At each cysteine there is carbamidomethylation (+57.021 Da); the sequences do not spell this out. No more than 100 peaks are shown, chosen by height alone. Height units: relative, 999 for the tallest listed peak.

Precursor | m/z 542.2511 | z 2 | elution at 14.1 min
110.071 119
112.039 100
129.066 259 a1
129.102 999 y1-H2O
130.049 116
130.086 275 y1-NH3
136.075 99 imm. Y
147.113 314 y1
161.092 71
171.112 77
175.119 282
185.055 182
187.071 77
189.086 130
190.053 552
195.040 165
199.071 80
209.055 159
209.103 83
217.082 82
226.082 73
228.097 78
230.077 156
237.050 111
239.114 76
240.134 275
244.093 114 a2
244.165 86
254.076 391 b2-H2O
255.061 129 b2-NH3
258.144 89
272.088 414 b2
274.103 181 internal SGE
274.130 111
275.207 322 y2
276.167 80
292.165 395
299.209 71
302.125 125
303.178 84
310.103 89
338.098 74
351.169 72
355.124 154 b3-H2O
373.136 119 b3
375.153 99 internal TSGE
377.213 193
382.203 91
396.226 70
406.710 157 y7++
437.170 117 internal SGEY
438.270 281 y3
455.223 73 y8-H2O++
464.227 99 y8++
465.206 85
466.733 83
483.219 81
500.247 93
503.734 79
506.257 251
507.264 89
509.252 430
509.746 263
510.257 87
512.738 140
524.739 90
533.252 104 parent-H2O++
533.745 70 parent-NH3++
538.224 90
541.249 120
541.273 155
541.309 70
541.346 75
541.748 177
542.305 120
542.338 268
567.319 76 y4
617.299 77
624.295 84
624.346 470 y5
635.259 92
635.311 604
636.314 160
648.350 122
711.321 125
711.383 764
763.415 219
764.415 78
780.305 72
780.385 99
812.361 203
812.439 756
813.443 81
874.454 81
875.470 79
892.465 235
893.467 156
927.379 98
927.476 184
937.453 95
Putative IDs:
- [Acetyl]-NDTSGEYKK - almost certain, 99%
Modifications: acetylation on the N-terminus
Formula: C45H70N12O19
Monoisotopic mass: 1082.4880 Da
Protein match: Annexin A6 (ANXA6, P08133)
Species: Homo sapiens
Measured neutral mass: 1082.488 Da
Order taken from the database: none

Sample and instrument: The sample was sourced from Homo sapiens. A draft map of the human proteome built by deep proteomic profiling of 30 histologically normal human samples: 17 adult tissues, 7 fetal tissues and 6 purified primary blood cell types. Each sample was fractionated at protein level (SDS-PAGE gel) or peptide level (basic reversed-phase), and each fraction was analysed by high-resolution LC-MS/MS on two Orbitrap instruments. Recorded for this sample: clinical group: histologically normal; time: adult; material: adrenal gland; extract: SDS-PAGE gel protein fractionation; method: gel fractionation, LTQ Orbitrap Elite; fraction: 11. The proteins were cleaved with trypsin. Tandem mass spectra were obtained by HCD.